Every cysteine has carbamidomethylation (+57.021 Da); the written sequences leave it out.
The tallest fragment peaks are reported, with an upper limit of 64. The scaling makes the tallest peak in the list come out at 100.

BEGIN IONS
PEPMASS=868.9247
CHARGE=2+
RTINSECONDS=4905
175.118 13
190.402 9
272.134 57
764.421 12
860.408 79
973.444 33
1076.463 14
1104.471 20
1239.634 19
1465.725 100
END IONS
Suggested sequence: RDPEAQFEMPYVVR
Probability correct: 0.90
PTMs: none | Monoisotopic mass: 1735.8352 Da | Mass error: -0.2 ppm | Share of listed intensity explained: 93% | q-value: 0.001 | Measured neutral mass: 1735.835 Da
Marked peaks: y1 = 175.118; b2 = 272.134; y6 = 764.421; precursor-NH3^2 = 860.408; b8 = 973.444; b9 = 1104.471; y10 = 1239.634; y12 = 1465.725

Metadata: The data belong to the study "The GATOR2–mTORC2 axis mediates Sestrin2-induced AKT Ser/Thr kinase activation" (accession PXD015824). Sampled organism(s): Homo sapiens. Sample conditions: strain: HepG2; material: cell lysate; extract: anti-Flag pull-down; time: 24 h after adenovirus. Proteolysis: trypsin. Acquisition: HCD on Orbitrap Fusion.